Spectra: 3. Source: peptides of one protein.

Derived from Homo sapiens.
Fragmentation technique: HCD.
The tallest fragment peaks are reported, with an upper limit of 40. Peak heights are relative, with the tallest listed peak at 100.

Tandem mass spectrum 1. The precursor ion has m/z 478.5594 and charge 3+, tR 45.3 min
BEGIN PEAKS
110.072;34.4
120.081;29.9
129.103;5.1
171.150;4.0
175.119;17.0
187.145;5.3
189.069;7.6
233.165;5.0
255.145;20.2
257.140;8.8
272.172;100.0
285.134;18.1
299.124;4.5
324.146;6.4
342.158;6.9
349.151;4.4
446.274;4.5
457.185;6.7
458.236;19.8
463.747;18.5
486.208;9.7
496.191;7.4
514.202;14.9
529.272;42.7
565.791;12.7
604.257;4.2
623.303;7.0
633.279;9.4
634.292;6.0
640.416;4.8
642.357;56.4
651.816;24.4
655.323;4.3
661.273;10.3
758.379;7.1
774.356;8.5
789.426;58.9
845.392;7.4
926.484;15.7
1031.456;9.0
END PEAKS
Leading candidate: MGN(deam)GFHFLAGEPR
Confidence: secure, 99%
Marked peaks:
BEGIN PEAKS
110.072;34.4 (imm(H))
120.081;29.9 (imm(F))
129.103;5.1 (?)
171.150;4.0 (?)
175.119;17.0 (y1+)
187.145;5.3 (?)
189.069;7.6 (b2+)
233.165;5.0 (?)
255.145;20.2 (y2-NH3+)
257.140;8.8 (int(FH-CO))
272.172;100.0 (y2+)
285.134;18.1 (int(FH))
299.124;4.5 (?)
324.146;6.4 (?)
342.158;6.9 (int(GFH))
349.151;4.4 (?)
446.274;4.5 (?)
457.185;6.7 (int(N(deam)GFH))
458.236;19.8 (y4+)
463.747;18.5 (y8++)
486.208;9.7 (?)
496.191;7.4 (?)
514.202;14.9 (?)
529.272;42.7 (y5+)
565.791;12.7 (y10++)
604.257;4.2 (?)
623.303;7.0 (y11++)
633.279;9.4 (?)
634.292;6.0 (?)
640.416;4.8 (?)
642.357;56.4 (y6+)
651.816;24.4 (y12++)
655.323;4.3 (?)
661.273;10.3 (?)
758.379;7.1 (?)
774.356;8.5 (?)
789.426;58.9 (y7+)
845.392;7.4 (?)
926.484;15.7 (y8+)
1031.456;9.0 (?)
END PEAKS

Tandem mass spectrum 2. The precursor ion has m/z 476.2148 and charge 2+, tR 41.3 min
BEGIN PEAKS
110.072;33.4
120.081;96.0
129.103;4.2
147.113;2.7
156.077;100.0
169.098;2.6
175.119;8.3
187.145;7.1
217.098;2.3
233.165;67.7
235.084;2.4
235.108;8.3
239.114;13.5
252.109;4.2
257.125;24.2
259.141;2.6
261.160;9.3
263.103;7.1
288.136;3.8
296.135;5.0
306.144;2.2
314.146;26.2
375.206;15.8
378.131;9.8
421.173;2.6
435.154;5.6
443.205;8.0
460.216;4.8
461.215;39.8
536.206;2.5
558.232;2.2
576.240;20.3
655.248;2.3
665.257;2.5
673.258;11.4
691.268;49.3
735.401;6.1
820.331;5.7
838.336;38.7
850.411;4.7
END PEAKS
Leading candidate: IFDDFGTH
Confidence: secure, 99%
Marked peaks:
BEGIN PEAKS
110.072;33.4 (imm(H))
120.081;96.0 (imm(F))
129.103;4.2 (?)
147.113;2.7 (?)
156.077;100.0 (y1+)
169.098;2.6 (?)
175.119;8.3 (?)
187.145;7.1 (?)
217.098;2.3 (?)
233.165;67.7 (a2+)
235.084;2.4 (?)
235.108;8.3 (int(FD-CO))
239.114;13.5 (y2-H2O+)
252.109;4.2 (?)
257.125;24.2 (y2+)
259.141;2.6 (?)
261.160;9.3 (b2+)
263.103;7.1 (int(FD))
288.136;3.8 (int(FGT-H2O))
296.135;5.0 (y3-H2O+)
306.144;2.2 (int(FGT))
314.146;26.2 (y3+)
375.206;15.8 (?)
378.131;9.8 (int(FDD))
421.173;2.6 (int(DFGT))
435.154;5.6 (int(DDFG))
443.205;8.0 (y4-H2O+)
460.216;4.8 (?)
461.215;39.8 (y4+)
536.206;2.5 (?)
558.232;2.2 (y5-H2O+)
576.240;20.3 (y5+)
655.248;2.3 (?)
665.257;2.5 (?)
673.258;11.4 (y6-H2O+)
691.268;49.3 (y6+)
735.401;6.1 (?)
820.331;5.7 (y7-H2O+)
838.336;38.7 (y7+)
850.411;4.7 (?)
END PEAKS

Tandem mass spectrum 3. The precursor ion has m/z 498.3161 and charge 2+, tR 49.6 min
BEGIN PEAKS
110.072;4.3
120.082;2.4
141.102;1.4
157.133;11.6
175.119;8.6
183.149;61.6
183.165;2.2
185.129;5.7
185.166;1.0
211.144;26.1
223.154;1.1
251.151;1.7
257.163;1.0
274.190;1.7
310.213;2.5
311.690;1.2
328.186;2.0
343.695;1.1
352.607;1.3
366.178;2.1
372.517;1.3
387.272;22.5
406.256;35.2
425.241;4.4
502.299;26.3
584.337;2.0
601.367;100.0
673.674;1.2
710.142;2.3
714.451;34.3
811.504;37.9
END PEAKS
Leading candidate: LAPIVDLVR
Confidence: secure, 99%
Marked peaks:
BEGIN PEAKS
110.072;4.3 (?)
120.082;2.4 (?)
141.102;1.4 (?)
157.133;11.6 (a2+)
175.119;8.6 (y1+)
183.149;61.6 (int(PI-CO))
183.165;2.2 (?)
185.129;5.7 (b2+)
185.166;1.0 (?)
211.144;26.1 (int(PI))
223.154;1.1 (?)
251.151;1.7 (?)
257.163;1.0 (y2-NH3+)
274.190;1.7 (y2+)
310.213;2.5 (int(PIV))
311.690;1.2 (?)
328.186;2.0 (int(IVD))
343.695;1.1 (?)
352.607;1.3 (?)
366.178;2.1 (?)
372.517;1.3 (?)
387.272;22.5 (y3+)
406.256;35.2 (y7++)
425.241;4.4 (int(PIVD))
502.299;26.3 (y4+)
584.337;2.0 (y5-NH3+)
601.367;100.0 (y5+)
673.674;1.2 (?)
710.142;2.3 (?)
714.451;34.3 (y6+)
811.504;37.9 (y7+)
END PEAKS

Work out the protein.
Complement component C6 (C6, P13671).

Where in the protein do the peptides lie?
MGNGFHFLAGEPR (193-205), IFDDFGTH (357-364), LAPIVDLVR (487-495).

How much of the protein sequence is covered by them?
Coverage 3% (30/934 residues).